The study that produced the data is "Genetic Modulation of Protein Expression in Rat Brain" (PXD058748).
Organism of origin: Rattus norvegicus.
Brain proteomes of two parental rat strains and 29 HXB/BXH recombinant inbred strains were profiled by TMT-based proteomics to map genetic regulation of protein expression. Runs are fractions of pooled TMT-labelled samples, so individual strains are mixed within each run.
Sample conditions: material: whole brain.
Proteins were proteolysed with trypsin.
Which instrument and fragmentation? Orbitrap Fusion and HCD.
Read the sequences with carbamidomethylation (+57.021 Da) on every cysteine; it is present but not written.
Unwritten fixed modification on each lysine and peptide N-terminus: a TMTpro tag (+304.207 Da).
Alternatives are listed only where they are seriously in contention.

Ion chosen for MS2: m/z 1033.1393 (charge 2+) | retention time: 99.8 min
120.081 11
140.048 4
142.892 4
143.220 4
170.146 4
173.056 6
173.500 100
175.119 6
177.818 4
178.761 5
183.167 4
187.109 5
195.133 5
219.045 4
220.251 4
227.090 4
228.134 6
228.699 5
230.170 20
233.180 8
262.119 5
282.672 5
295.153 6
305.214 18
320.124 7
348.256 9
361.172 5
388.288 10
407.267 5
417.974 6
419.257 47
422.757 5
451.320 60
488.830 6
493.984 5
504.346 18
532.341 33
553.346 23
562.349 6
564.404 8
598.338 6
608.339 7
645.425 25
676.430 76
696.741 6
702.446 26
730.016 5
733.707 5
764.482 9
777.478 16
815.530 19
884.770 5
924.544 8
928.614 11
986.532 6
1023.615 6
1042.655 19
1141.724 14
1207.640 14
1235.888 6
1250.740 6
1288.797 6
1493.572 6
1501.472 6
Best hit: NIIGLLNVFTPQK
Confidence: 99%
Not ruled out: n/a
Formula: C84[13C]14H163N19[15N]4O24 | Error: +2.3 ppm | Order taken from the database: P11-Q12
Annotation:
120.081 immonium F
228.134 internal-LN
305.214 cleaved tag
419.257 b(1)
451.320 y(1)
504.346 a(2)
532.341 b(2)
562.349 y(2)-NH3
645.425 b(3)
676.430 y(3)
702.446 b(4)
777.478 y(4)
815.530 b(5)
924.544 y(5)
928.614 b(6)
1023.615 y(6)
1042.655 b(7)
1141.724 b(8)
1250.740 y(8)
1288.797 b(9)